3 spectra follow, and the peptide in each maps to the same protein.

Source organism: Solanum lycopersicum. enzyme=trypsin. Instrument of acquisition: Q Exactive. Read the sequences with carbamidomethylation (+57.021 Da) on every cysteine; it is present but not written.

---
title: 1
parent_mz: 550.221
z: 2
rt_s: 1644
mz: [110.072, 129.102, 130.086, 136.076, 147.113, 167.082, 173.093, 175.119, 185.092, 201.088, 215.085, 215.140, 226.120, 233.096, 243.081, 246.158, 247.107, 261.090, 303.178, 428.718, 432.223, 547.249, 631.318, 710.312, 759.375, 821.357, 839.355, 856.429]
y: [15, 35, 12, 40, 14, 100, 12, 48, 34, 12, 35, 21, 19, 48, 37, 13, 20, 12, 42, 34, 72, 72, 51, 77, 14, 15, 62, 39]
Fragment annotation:
m/z 136.076: immonium Y
m/z 175.119: y1
m/z 233.096: a2
m/z 243.081: b2-H2O
m/z 261.090: b2
m/z 303.178: y2
m/z 432.223: y3
m/z 547.249: y4
m/z 710.312: y5
m/z 839.355: y6
Best match: EMEYDEQR 99%

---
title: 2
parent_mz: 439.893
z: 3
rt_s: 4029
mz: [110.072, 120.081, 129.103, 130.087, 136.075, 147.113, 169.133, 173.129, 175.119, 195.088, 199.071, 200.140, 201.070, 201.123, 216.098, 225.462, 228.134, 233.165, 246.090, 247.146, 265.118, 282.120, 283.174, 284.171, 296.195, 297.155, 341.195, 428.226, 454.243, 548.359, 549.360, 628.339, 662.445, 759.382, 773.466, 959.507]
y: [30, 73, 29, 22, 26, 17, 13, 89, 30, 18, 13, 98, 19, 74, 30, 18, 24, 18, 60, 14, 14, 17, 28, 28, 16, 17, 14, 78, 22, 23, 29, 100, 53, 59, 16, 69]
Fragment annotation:
m/z 110.072: immonium H
m/z 129.103: y1-H2O
m/z 130.087: y1-NH3
m/z 147.113: y1
m/z 246.090: b2
m/z 282.120: internal SGH
m/z 284.171: y2
m/z 341.195: y3
m/z 428.226: y4
m/z 628.339: y6
m/z 759.382: y7
m/z 959.507: y9
Best match: MNISLMSLSGHK 99%

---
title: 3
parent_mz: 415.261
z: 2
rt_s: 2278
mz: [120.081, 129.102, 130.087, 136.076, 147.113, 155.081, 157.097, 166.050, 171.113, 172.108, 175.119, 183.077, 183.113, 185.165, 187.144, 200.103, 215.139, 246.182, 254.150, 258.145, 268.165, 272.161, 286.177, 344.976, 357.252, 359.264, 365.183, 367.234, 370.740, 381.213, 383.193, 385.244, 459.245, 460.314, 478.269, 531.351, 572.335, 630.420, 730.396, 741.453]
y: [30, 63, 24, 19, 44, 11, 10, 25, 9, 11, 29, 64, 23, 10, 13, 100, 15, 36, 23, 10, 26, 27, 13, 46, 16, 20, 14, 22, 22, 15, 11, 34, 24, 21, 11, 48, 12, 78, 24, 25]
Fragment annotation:
m/z 129.102: y1-H2O
m/z 130.087: y1-NH3
m/z 147.113: y1
m/z 171.113: internal VA
m/z 172.108: a2
m/z 183.077: b2-NH3
m/z 187.144: internal TL-CO
m/z 200.103: b2
m/z 215.139: internal TL
m/z 246.182: y2
m/z 254.150: internal VAT-H2O
m/z 268.165: internal ATL-H2O
m/z 272.161: internal VAT
m/z 286.177: internal ATL
m/z 359.264: y3
m/z 370.740: y7-H2O²⁺
m/z 385.244: internal VATL
m/z 460.314: y4
m/z 531.351: y5
m/z 630.420: y6
m/z 741.453: y7-NH3
Best match: AQVATLVK 99%

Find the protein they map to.
cysteine desulfurase (LOC101247277, A0A3Q7FAS8).

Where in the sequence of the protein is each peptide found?
AQVATLVK (106-113), MNISLMSLSGHK (245-256), EMEYDEQR (312-319).

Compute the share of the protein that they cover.
A total of 28 of 455 residues (6%).